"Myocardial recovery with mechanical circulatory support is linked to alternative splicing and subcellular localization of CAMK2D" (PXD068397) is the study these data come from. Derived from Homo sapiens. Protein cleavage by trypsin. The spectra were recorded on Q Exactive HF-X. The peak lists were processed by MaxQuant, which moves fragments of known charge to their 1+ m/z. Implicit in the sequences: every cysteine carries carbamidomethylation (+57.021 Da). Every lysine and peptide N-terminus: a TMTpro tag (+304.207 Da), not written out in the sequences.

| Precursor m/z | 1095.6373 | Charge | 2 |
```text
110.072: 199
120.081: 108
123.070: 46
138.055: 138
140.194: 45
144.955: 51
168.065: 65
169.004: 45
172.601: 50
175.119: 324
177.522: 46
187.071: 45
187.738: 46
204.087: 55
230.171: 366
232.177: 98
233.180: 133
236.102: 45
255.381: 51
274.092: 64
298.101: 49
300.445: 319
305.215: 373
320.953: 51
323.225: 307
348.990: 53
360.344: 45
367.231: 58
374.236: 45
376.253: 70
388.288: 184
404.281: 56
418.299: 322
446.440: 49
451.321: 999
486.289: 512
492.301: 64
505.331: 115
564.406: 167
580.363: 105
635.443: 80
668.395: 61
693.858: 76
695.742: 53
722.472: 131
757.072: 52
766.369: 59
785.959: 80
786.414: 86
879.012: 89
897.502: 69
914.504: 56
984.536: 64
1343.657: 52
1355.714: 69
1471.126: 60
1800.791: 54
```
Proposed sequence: LSYTQSGNSLISAIK (99%)
Molecular formula: C85[13C]14H166N20[15N]4O30 | Theoretical neutral mass: 2189.2553 Da | Precursor error: +2.2 ppm | Bond coverage: 10 of 14 | Protein match: Protein DOP1B (DOP1B, Q9Y3R5) | Residues: 406-420 | Observed mass: 2189.260 Da
Ion assignments: whole tag 305.215, b1 418.299, y1 451.321, b2 505.331, y2 564.406, y3 635.443, b3 668.395, y4 722.472, b5 897.502, b6 984.536, b10 1355.714